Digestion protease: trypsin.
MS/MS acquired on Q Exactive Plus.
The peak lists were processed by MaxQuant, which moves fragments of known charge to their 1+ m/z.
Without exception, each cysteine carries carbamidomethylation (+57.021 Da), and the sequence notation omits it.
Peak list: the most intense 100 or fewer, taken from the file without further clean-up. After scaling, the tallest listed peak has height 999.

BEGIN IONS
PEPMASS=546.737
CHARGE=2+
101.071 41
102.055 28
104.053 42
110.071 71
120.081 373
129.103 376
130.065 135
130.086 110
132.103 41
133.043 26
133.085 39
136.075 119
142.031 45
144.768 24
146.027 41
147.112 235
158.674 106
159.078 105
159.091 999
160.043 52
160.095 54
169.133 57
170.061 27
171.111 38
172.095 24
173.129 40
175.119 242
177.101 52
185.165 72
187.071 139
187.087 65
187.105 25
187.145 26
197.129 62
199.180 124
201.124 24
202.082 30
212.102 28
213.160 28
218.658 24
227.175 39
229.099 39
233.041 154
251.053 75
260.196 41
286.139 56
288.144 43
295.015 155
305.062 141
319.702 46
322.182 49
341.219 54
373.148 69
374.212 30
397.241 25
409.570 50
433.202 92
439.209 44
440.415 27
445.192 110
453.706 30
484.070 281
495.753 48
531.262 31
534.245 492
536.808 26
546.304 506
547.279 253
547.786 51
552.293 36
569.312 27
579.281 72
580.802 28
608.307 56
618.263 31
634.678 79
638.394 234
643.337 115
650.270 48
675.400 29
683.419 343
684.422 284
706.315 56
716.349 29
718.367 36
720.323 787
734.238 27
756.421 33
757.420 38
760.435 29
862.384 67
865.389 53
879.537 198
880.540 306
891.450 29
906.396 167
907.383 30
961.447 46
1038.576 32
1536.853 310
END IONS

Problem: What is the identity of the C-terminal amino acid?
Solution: R = arginine.

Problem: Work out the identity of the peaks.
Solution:
| m/z | ion |
|---|---|
| 175.119 | y1 +R |
| 374.212 | y3 +QA |
| 534.245 | y4 +C |
| 720.323 | y5 +W |
| 906.396 | y6 +W |
| 453.706 | y6++ |
| 187.071 | b2 +DA |
| 373.148 | b3 +W |
| 445.192 | y6-NH3++ |
| 159.078 | a2 |
| 101.071 | immonium Q |
| 133.043 | immonium C(cam) |
| 159.091 | immonium W |
| 160.095 | immonium W M+1 |

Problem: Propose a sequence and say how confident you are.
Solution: DAWWCQAR
Confidence in the match: strong